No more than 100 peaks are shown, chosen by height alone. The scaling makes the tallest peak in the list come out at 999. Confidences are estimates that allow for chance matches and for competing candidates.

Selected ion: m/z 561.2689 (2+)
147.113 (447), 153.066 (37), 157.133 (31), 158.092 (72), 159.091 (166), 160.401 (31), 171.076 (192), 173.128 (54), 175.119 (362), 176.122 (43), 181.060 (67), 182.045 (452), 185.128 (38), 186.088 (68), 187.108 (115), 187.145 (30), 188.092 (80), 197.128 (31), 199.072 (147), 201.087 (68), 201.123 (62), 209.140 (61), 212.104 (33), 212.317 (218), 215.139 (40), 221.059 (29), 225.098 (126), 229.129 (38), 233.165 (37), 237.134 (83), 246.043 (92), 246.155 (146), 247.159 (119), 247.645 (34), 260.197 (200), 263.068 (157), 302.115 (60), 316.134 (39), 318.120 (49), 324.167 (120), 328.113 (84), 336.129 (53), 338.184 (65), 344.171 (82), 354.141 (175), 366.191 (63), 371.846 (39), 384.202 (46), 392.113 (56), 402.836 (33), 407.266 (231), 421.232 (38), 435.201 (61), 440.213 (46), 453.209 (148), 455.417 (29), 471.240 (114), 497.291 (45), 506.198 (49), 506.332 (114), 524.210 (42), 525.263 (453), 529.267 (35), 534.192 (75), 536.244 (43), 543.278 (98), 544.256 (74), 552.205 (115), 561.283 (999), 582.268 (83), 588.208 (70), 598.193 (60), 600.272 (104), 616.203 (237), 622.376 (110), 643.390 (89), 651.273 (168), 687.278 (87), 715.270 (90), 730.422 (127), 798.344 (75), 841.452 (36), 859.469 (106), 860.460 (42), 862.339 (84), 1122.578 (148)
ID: DM[+15.9949]ESHVFLK
How sure: 99%
Formula: C49H76N12O16S; Precursor mass error: +0.8 ppm; Share of listed intensity explained: 36%; Backbone bonds with an ion: 7 of 8; Protein: Mediator of RNA polymerase II transcription subunit 15 (MED15, Q96RN5); Residues: 40-48; Protein's organism: Homo sapiens; Precursor neutral mass: 1120.523 Da; Residues whose order the peaks leave open: D1-M2
Ions assigned: {"147.113": "y1", "199.072": "b2-64", "260.197": "y2", "263.068": "b2", "324.167": "internal-SHV", "328.113": "b3-64", "336.129": "internal-ESH-18", "354.141": "internal-ESH", "384.202": "internal-HVF", "392.113": "b3", "407.266": "y3", "421.232": "y7-18(2+)", "453.209": "internal-ESHV", "506.332": "y4", "529.267": "parent-64(2+)", "552.205": "b5-64", "588.208": "a5", "598.193": "b5-18", "616.203": "b5", "643.390": "y5", "651.273": "b6-64", "687.278": "a6", "715.270": "b6", "730.422": "y6", "798.344": "b7-64", "841.452": "y7-18", "859.469": "y7", "862.339": "b7"}

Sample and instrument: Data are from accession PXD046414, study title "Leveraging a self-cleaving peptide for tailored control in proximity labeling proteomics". The sample was taken from Homo sapiens. TurboID proximity labeling with a T2A self-cleaving peptide (split) versus a non-cleaving mutant (link) design, so that the protein of interest is present in both the experimental and control setups at matched expression levels. It was applied to the glucocorticoid receptor and the SARS-CoV-2 nucleocapsid and NSP7 proteins in doxycycline-inducible human cells. Biotinylated proteins were enriched on streptavidin and identified by LC-MS/MS. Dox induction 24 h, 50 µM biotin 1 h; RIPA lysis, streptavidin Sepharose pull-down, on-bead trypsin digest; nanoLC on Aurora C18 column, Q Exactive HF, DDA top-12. Conditions of this sample: material: cells; extract: streptavidin pull-down of biotinylated proteins. Protein cleavage by trypsin. Data acquired on Q Exactive HF. Fragments with a clear isotope pattern were recalculated as singly charged ions.